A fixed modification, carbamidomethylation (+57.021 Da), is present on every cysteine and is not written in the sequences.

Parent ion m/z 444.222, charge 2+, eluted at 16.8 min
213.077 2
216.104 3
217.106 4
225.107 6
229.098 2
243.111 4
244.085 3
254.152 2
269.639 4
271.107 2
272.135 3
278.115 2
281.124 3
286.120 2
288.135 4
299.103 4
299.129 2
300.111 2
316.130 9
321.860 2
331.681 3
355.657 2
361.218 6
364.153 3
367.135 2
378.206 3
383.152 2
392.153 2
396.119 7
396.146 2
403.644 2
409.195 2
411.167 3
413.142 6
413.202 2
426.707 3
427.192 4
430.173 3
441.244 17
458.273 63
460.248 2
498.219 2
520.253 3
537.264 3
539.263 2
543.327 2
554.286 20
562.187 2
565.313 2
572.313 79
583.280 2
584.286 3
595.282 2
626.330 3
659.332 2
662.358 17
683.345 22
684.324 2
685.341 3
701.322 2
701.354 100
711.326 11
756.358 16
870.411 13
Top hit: WENPSVR
Conf.: 0.95
PTMs: none
Chemical formula: C39H58N12O12
Bond coverage: 4 of 6
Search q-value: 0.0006
Source protein: TonB-dependent receptor (CCNA_00451, A0A0H3C3S0)
Species: Caulobacter vibrioides
Precursor neutral mass: 886.429 Da
Order taken from the database: S5-R7
What each peak is:
213.077 2 ?
216.104 3 ?
217.106 4 ?
225.107 6 ?
229.098 2 ?
243.111 4 ?
244.085 3 ?
254.152 2 ?
269.639 4 ?
271.107 2 ?
272.135 3 ?
278.115 2 ?
281.124 3 ?
286.120 2 ?
288.135 4 a2
299.103 4 ?
299.129 2 ?
300.111 2 ?
316.130 9 b2
321.860 2 ?
331.681 3 ?
355.657 2 ?
361.218 6 y3
364.153 3 ?
367.135 2 ?
378.206 3 ?
383.152 2 ?
392.153 2 ?
396.119 7 ?
396.146 2 ?
403.644 2 ?
409.195 2 ?
411.167 3 ?
413.142 6 b3-NH3
413.202 2 ?
426.707 3 ?
427.192 4 ?
430.173 3 b3
441.244 17 y4-NH3
458.273 63 y4
460.248 2 ?
498.219 2 ?
520.253 3 ?
537.264 3 ?
539.263 2 ?
543.327 2 ?
554.286 20 ?
562.187 2 ?
565.313 2 ?
572.313 79 y5
583.280 2 ?
584.286 3 ?
595.282 2 ?
626.330 3 ?
659.332 2 ?
662.358 17 ?
683.345 22 y6-H2O
684.324 2 y6-NH3
685.341 3 ?
701.322 2 ?
701.354 100 y6
711.326 11 ?
756.358 16 ?
870.411 13 ?

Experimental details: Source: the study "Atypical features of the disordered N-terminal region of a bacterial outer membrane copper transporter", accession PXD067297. In terms of species, the sample is from Caulobacter vibrioides NA1000. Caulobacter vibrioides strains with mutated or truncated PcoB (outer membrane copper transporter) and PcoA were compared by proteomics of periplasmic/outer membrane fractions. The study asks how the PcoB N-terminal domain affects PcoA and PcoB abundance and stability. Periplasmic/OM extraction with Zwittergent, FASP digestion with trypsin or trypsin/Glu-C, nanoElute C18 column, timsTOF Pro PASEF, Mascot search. Sample conditions: strain: NA1000; medium: PYE. Digest: trypsin. MS used: timsTOF Pro.